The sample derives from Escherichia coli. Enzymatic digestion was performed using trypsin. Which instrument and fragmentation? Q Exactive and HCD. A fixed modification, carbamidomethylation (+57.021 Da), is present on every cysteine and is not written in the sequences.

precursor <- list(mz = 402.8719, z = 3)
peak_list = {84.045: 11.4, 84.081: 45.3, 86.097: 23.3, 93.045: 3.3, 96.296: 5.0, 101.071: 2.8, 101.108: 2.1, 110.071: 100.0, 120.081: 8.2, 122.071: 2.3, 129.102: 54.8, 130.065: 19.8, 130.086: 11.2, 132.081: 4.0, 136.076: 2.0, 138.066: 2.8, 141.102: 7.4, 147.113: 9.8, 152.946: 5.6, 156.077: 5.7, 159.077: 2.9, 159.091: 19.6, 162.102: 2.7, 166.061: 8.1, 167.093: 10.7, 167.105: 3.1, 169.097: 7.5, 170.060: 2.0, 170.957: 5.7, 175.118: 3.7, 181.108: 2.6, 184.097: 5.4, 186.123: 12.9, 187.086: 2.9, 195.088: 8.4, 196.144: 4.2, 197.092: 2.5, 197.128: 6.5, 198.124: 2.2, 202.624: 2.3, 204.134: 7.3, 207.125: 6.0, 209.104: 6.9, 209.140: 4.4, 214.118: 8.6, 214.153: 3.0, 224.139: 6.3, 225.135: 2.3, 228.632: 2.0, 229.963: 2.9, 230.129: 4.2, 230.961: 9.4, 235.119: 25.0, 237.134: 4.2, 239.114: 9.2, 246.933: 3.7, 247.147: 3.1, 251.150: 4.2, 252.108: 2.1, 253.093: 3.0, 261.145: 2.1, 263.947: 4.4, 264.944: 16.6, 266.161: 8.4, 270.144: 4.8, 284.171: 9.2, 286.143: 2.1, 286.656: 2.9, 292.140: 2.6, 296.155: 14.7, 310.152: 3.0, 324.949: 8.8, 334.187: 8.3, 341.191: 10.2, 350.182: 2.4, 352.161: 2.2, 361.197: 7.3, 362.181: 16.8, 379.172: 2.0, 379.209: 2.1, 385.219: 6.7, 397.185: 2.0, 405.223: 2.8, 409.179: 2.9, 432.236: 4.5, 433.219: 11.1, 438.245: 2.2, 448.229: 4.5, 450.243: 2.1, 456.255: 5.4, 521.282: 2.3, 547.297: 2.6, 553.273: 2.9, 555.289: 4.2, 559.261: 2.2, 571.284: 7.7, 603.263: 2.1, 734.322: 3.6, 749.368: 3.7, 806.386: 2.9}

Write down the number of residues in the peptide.
10 residues long.

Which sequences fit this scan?
* QLHAWN[+0.9840]ATHK, 99%

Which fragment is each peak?
84.045 (immonium Q-NH3); 84.081 (immonium K-NH3); 86.097 (immonium L/I); 101.071 (a1+); 101.108 (immonium K); 110.071 (immonium H); 129.102 (y1-H2O+); 130.086 (y1-NH3+); 147.113 (y1+); 159.091 (immonium W); 214.153 (a2+); 224.139 (b2-H2O+); 228.632 (y4++); 266.161 (y2-H2O+); 284.171 (y2+); 286.143 (y5++); 310.152 (b5-NH3++); 361.197 (b3-H2O+); 362.181 (b3-NH3+); 379.209 (b3+); 385.219 (y3+); 432.236 (b4-H2O+); 433.219 (b4-NH3+); 438.245 (y4-H2O+); 450.243 (b4+); 456.255 (y4+); 553.273 (y5-H2O+); 571.284 (y5+); 734.322 (b6-NH3+)

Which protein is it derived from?
Methylglyoxal reductase DkgA (dkgA, Q8XBT6), residues 171 to 180.

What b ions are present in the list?
b3 and b4.